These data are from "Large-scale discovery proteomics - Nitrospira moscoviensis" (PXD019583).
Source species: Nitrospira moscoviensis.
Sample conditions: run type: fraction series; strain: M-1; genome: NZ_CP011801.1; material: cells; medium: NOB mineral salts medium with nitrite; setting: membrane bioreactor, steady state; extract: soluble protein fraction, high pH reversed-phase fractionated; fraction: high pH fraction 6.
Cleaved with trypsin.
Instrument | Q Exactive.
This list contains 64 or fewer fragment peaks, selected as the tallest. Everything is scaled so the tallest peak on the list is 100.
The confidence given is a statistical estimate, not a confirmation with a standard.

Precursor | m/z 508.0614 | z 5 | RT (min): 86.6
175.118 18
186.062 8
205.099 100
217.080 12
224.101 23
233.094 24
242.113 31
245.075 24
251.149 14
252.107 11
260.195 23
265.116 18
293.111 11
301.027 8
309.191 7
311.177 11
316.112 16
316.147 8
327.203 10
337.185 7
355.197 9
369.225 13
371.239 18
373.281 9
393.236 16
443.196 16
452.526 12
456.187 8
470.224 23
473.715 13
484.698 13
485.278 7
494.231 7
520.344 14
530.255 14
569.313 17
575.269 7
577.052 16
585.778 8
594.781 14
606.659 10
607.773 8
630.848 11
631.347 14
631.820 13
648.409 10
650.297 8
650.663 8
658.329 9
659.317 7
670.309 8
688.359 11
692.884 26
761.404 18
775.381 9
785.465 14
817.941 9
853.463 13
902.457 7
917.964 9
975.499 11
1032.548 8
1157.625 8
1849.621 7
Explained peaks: {"y2": 260.20, "y3": 373.28, "y4": 520.34, "y5": 648.41, "y6": 785.47, "y6++": 393.24, "y9": 1157.63, "y11++": 692.88, "y12++": 761.40, "y13++": 817.94, "y14++": 853.46, "y14+++": 569.31, "y16++": 975.50, "y16+++": 650.66, "y17+++": 688.36, "b2": 233.09, "b5-H2O": 456.19, "a2": 205.10, "int PGS-H2O": 224.10, "int PGS": 242.11, "int DEA": 316.11, "int SLD": 316.15, "int PGSL": 355.20, "int PGSLD": 470.22, "int HNLE": 494.23}
Ranked matches:
1) TMPGSLDEALHNLEKDHQFLLK (prob. 0.99)
PTMs: none
Molecular formula: C112H178N30O35S
Theoretical neutral mass: 2535.2792 Da
Explained intensity: 51%
Bonds covered: 13 of 21
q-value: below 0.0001
Source protein: Glutamine synthetase (glnA, A0A0K2G9R8)
Residues: 409-430
Species: Nitrospira moscoviensis
Residues whose order the peaks leave open: T1-M2, P3-S5, D7-E8, N12-L13, E14-D16, L21-K22